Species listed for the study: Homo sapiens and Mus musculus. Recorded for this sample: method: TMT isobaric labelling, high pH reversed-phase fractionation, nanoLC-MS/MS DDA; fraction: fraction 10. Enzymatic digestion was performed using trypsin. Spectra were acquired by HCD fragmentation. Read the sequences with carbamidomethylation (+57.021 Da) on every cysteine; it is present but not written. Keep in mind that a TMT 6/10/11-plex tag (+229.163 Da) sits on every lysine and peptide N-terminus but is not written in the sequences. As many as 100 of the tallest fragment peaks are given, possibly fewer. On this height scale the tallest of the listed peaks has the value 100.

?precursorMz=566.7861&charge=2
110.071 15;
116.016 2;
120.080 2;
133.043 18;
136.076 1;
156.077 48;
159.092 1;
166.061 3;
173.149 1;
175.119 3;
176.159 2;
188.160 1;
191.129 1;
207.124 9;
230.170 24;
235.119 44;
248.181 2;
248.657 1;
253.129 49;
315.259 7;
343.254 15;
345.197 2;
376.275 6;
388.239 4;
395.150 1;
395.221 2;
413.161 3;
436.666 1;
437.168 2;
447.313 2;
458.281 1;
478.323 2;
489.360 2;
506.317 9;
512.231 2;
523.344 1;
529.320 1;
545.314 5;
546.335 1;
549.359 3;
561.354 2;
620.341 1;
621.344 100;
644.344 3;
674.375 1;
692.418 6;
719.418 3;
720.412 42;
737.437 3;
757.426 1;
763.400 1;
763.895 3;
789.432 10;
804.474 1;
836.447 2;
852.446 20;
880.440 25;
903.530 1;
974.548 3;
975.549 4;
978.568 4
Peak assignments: 156.077 y1+, 253.129 y2+, 413.161 y3+, 512.231 y4+, 343.254 b1+, 506.317 b2+, 621.344 b3+, 720.412 b4+, 880.440 b5+, 235.119 y2-H2O+, 395.150 y3-H2O+, 315.259 a1+, 478.323 a2+, 692.418 a4+, 852.446 a5+, 110.071 imm. H, 133.043 imm. C(cam), 136.076 imm. Y, 230.170 intact tag
Best match: LYDVCPH
Confidence: 0.99
Other candidates: none found
Modified residues: only the fixed ones; Molecular formula: C48[13C]4H78N11[15N]O14S; Theoretical neutral mass: 1131.5586 Da; Precursor error: -0.8 ppm; Matched intensity: 80%; Backbone bonds with an ion: 6 of 6; Termini: one end was not made by the enzyme; Order taken from the database: none